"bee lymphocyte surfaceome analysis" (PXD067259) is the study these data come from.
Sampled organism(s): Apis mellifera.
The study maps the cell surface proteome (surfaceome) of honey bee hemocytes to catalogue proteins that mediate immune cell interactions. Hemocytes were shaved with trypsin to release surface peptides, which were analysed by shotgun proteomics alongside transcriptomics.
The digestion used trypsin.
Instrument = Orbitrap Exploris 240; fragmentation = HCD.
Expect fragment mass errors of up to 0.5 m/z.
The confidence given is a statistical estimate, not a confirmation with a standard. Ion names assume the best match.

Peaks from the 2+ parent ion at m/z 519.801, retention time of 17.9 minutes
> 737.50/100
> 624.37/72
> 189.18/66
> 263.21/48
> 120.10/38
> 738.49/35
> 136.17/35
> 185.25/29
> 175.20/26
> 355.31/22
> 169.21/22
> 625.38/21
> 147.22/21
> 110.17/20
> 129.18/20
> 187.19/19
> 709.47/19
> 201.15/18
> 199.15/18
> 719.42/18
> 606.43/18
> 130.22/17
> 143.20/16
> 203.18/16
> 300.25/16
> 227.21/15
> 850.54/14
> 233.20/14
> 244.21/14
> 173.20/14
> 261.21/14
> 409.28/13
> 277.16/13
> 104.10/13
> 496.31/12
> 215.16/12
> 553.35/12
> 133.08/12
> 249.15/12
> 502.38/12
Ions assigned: {"189.18": "y2 +VA", "185.25": "b2 +IA", "409.28": "b4 +SH", "496.31": "b5 +S", "624.37": "b6 +Q", "737.50": "b7 +L", "850.54": "b8 +I", "606.43": "b6-H2O", "719.42": "b7-H2O", "244.21": "a3", "110.17": "imm. H", "625.38": "b6 isotope", "738.49": "b7 isotope"}
Shortlist:
- IASHSQLIVA, 0.99
Mods: none
Elemental formula: C46H79N13O14
Intensity explained: 46%
Bonds covered: 6 of 9
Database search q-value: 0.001
Protein's organism: Apis mellifera
Precursor neutral mass: 1037.587 Da